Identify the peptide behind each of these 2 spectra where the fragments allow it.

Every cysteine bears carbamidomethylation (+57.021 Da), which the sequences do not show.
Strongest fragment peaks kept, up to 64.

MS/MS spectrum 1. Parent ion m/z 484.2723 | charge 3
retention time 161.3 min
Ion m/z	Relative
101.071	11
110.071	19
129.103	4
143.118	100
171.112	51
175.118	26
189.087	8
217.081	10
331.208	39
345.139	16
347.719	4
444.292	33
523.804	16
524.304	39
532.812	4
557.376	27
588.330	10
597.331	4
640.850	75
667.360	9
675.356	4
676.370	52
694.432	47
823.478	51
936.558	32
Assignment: VASEQLEHLLGVR
P(correct): 99%
Chemical formula: C63H107N19O20
Monoisotopic mass: 1449.7940 Da
Intensity explained: 99%
Protein match: Lon protease (lon-II, Q88KI8)
Location: 565-577
Precursor neutral mass: 1449.795 Da
Matched peaks: {"a2": 143.118, "y11^2": 640.850, "y12^2": 676.370, "b2": 171.112, "y7": 823.478, "y6": 694.432, "y3": 331.208, "y9-NH3^2": 524.304, "y4": 444.292, "y8": 936.558, "y5": 557.376, "y1": 175.118, "imm H": 110.071, "internal SEQ": 345.139, "y9-H2O^2": 523.804, "imm Q": 101.071, "y10-H2O^2": 588.330, "internal SE": 217.081, "y12-H2O^2": 667.360, "internal SE-CO": 189.087, "y10^2": 597.331, "y9^2": 532.812, "y6^2": 347.719}

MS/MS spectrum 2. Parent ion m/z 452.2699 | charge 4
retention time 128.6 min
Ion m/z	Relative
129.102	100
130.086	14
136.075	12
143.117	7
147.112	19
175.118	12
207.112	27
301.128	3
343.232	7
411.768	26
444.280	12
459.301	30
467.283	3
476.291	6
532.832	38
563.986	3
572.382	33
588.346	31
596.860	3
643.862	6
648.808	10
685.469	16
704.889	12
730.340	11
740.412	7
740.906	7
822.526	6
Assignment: VKVASEQLEHLLGVRK
P(correct): 80%
Alternative assignments: VKVTGEQLEHLLGVRK (20%)
More than one sequence is compatible with the scan.
Precursor neutral mass: 1805.050 Da
Matched peaks, taking the likeliest candidate: {"y1-H2O": 129.102, "y9^2": 532.832, "y5": 572.382, "y10-NH3^2": 588.346, "y4": 459.301, "y7^2": 411.768, "y1": 147.112, "y6": 685.469, "y1-NH3": 130.086, "y12^2": 704.889, "y6^2": 343.232, "y13^2": 740.412, "y8^2": 476.291, "y7": 822.526, "y10^2": 596.860, "y8-H2O^2": 467.283}

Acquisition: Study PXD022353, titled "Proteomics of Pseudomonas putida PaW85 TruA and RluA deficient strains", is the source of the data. Sample origin: Pseudomonas putida KT2440. The sample: strain: PaW85 (KT2440 isogenic); material: whole cells; genotype: wild type; medium: M9 glucose + casamino acids; time: mid-log phase. Digestion enzyme: trypsin. Instrument used: LTQ Orbitrap XL.